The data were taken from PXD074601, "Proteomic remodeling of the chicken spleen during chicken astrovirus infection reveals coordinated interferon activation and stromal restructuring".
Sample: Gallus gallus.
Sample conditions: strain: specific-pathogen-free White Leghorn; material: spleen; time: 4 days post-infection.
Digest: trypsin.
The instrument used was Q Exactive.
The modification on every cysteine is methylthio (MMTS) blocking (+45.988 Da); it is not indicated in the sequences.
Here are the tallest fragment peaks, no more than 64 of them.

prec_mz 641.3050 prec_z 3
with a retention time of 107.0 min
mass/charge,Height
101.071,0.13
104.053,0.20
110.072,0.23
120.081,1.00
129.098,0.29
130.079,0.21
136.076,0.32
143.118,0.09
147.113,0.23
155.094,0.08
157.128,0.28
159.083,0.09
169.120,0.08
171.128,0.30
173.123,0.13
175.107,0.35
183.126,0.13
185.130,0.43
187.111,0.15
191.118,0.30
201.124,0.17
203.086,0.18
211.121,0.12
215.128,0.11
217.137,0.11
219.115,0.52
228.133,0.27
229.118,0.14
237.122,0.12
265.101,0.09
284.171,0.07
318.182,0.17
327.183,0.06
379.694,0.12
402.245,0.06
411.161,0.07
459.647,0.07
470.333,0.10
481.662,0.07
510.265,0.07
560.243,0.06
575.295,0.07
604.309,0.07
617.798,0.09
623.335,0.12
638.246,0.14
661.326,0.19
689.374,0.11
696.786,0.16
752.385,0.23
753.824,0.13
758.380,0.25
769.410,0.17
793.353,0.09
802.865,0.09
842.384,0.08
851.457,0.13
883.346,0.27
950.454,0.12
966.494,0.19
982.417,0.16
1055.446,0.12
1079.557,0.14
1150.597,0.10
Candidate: FAVVITDGHVTGSPCGGMK 0.90
Modified residues: only the fixed ones
Monoisotopic mass: 1920.8896 Da
Mass error: +1.9 ppm
Intensity explained: 33%
Backbone bonds with an ion: 8 of 18
Protein match: Collagen alpha-2(VI) chain (COL6A2, P15988)
Protein positions: 156-174
Organism: Gallus gallus
Precursor neutral mass: 1920.893 Da
Residues the ladder does not order: F1-A2, V4-I5, T6-G8, T11-S13, P14-M18
Fragment assignments: imm M at 104.053, imm H at 110.072, imm F at 120.081, y1 at 147.113, a2 at 191.118, b2 at 219.115, b3 at 318.182, int TDGH at 411.161, y11++ at 560.243, y6 at 638.246, y14++ at 696.786, y16++ at 802.865, y9 at 883.346, y10 at 982.417